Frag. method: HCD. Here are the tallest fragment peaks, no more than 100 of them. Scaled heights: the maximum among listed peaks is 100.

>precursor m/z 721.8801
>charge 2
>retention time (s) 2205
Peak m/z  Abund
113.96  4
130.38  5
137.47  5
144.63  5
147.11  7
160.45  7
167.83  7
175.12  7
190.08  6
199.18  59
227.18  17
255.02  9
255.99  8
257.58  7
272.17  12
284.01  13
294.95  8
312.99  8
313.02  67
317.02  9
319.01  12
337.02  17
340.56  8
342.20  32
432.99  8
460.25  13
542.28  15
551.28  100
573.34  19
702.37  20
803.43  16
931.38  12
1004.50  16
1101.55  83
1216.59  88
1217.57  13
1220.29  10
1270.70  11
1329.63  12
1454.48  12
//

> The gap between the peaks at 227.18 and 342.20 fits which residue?
That is a gap of 115.02, so it matches aspartate (D) (residue mass 115.03).

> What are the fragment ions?
175.12: y1; 199.18: a2; 227.18: b2; 272.17: y2; 342.20: b3; 460.25: y4; 542.28: y10-H2O(2+); 551.28: y10(2+); 573.34: y5; 702.37: y6; 803.43: y7; 1004.50: y9; 1101.55: y10; 1216.59: y11

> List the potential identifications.
ILDPSNTEISTPR (0.99)